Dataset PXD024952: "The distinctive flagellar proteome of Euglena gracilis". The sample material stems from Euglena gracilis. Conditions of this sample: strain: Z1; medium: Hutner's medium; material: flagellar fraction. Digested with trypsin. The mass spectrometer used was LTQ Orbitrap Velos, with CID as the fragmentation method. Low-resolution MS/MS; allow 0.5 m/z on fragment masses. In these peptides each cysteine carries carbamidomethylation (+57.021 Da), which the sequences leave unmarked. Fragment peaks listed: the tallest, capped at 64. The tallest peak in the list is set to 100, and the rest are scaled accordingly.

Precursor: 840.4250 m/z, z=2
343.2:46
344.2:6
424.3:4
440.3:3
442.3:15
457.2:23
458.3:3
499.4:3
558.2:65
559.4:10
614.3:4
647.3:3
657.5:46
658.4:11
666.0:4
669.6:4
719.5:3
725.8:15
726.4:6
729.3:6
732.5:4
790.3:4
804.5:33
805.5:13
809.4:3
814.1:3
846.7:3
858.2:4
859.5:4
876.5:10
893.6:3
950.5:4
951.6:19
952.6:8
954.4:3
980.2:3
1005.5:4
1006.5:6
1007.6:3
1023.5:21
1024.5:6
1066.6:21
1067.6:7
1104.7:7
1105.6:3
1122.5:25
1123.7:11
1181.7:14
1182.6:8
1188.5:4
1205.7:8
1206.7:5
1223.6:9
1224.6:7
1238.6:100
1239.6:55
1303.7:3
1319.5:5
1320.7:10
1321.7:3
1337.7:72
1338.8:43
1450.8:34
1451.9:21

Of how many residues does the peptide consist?
Number of residues: 15.

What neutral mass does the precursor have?
The m/z less the proton mass (1.00728), all multiplied by 2, is 1678.835 Da.

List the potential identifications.
TQIVGDDFFVTNPAR
Estimated confidence: 0.99

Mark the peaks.
343.2 = y3 or b3, 424.3 = b4-H2O, 440.3 = y4-NH3, 442.3 = b4, 457.2 = y4, 458.3 = y4 iso1, 499.4 = b5, 558.2 = y5, 559.4 = y5 iso1, 614.3 = b6, 657.5 = y6, 658.4 = y6 iso1, 725.8 = y13++, 729.3 = b7, 804.5 = y7, 805.5 = y7 iso1, 876.5 = b8, 951.6 = y8, 952.6 = y8 iso1, 1005.5 = b9-H2O, 1006.5 = b9-NH3, 1007.6 = b9-NH3 iso1, 1023.5 = b9, 1024.5 = b9 iso1, 1066.6 = y9, 1067.6 = y9 iso1, 1104.7 = b10-H2O, 1122.5 = b10, 1123.7 = b10 iso1, 1181.7 = y10, 1182.6 = y10 iso1, 1205.7 = b11-H2O, 1223.6 = b11, 1224.6 = b11 iso1, 1238.6 = y11, 1239.6 = y11 iso1, 1320.7 = b12-NH3 or y12-NH3, 1337.7 = y12, 1338.8 = y12 iso1, 1450.8 = y13, 1451.9 = y13 iso1

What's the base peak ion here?
The peak at m/z 1238.6 comes from y11, that is, the last 11 residues (GDDFFVTNPAR), charge 1+.